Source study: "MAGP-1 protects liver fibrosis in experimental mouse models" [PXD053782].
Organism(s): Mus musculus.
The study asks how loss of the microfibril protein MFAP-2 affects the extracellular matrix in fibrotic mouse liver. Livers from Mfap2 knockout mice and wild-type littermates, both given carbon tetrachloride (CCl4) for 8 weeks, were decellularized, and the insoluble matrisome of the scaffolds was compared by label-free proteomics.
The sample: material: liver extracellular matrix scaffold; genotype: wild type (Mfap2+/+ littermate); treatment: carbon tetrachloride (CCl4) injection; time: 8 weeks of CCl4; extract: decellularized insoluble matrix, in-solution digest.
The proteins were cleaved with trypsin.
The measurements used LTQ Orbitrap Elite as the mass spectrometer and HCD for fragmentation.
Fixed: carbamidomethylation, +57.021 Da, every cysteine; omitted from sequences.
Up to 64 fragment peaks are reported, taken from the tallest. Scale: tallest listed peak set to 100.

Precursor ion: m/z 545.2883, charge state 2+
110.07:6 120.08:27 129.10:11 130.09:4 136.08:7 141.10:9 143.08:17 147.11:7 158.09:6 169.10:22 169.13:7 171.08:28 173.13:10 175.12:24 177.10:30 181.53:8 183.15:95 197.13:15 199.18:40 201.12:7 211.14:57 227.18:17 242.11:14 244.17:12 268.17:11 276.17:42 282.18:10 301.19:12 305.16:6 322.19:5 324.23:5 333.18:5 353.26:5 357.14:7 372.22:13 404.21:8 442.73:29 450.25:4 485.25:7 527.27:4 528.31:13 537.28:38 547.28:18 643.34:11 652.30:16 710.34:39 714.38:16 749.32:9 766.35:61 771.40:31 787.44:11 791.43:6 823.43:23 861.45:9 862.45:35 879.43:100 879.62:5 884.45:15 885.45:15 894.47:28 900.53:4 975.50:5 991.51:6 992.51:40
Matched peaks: 175.12 (y1) | 322.19 (y2) | 450.25 (y3) | 537.28 (y4) | 652.30 (y5) | 766.35 (y6) | 879.43 (y7) | 992.51 (y8) | 211.14 (b2) | 324.23 (b3) | 158.09 (y1-17) | 305.16 (y2-17) | 749.32 (y6-17) | 183.15 (a2) | 199.18 (internal LL-28) | 227.18 (internal LL) | 120.08 (imm F)
Potential peptides:
#1 PLLNDSQFR 99%
Modified residues: none | Formula: C48H76N14O15 | Monoisotopic mass: 1088.5615 Da | Error: +0.5 ppm | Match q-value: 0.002 | Precursor neutral mass: 1088.562 Da | Residues whose order the peaks leave open: none